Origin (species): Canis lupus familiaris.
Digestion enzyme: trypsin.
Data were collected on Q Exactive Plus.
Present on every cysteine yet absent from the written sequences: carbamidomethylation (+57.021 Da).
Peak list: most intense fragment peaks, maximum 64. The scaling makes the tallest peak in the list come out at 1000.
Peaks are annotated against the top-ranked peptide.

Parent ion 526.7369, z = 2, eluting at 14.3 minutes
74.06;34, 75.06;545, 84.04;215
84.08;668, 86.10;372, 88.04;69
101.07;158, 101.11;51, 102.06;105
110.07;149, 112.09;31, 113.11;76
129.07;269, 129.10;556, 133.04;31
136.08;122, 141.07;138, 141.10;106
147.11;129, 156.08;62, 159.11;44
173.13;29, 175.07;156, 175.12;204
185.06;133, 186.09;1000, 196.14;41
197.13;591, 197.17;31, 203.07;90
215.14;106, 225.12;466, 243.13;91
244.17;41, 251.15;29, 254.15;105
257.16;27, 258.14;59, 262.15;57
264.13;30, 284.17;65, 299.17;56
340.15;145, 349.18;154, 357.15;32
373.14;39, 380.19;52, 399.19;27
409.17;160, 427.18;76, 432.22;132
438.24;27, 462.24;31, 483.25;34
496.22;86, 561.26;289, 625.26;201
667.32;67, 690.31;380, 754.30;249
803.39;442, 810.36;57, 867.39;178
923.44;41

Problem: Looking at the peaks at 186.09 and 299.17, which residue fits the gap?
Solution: The gap amounts to 113.08; the matching residue is leucine or isoleucine (L/I) at residue mass 113.08.

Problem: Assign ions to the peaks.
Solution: 175.12 (y1+) | 262.15 (y2+) | 349.18 (y3+) | 496.22 (y4+) | 625.26 (y5+) | 754.30 (y6+) | 867.39 (y7+) | 186.09 (b2+) | 299.17 (b3+) | 432.22 (y4-CH4SO+) | 561.26 (y5-CH4SO+) | 690.31 (y6-CH4SO+) | 803.39 (y7-CH4SO+) | 84.04 (imm(E-H2O)) | 86.10 (imm(L/I)) | 101.07 (imm(Q)) | 102.06 (imm(E)) | 112.09 (imm(R-NH3))

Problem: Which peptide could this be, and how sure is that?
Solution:
1. GQLEEM(ox)SSR: 99%

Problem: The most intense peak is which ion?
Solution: Ion: b2+. m/z: 186.09. Corresponds to the first 2 residues (GQ), charge 1+.

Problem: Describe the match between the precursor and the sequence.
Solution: The error is -1.1 ppm relative to the theoretical m/z of 526.7375.

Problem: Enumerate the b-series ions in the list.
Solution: b2 and b3.

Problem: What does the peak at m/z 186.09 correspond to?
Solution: m/z 186.09, ion b2+, the first 2 residues (GQ), charge 1+.